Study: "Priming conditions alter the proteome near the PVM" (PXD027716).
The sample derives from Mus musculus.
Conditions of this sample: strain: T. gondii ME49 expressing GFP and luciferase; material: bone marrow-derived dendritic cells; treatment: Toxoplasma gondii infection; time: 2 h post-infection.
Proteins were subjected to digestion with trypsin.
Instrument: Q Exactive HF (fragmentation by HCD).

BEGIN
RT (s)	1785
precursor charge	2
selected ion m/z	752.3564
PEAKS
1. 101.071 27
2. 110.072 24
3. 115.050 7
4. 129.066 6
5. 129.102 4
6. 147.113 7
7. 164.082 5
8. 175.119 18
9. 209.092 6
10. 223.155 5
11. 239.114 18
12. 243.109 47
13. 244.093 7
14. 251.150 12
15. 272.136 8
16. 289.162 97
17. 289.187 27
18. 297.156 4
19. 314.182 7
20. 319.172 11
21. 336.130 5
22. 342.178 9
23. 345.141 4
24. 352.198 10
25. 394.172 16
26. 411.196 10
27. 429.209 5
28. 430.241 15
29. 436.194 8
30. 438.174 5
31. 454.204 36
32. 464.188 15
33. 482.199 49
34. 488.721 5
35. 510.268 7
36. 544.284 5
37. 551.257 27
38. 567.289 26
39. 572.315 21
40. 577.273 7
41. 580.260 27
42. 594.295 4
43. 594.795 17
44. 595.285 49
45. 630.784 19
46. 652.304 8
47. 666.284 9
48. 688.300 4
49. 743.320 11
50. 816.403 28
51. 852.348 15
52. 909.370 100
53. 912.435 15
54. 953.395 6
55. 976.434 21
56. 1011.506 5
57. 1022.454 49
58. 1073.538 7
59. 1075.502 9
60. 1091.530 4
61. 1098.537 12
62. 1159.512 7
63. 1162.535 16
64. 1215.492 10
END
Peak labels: y1 175.119, y3 319.172, y6 572.315, y8 816.403, y9 976.434, y9++ 488.721, y10 1075.502, y11 1162.535, b2 115.050, b3 243.109, b4 342.178, b5 429.209, y9-CH4SO 912.435, y10-CH4SO 1011.506, y11-CH4SO 1098.537, b5-H2O 411.196, b6-H2O 510.268, a4 314.182, Q immonium 101.071
Proposed peptide: GGQVSVC(cam)PM(ox)PGVGSR, 99%
Bonds covered: 9 of 14; Protein match: Integrin alpha-X (Itgax, Q9QXH4); Position in protein: 490-504; Neutral mass: 1502.698 Da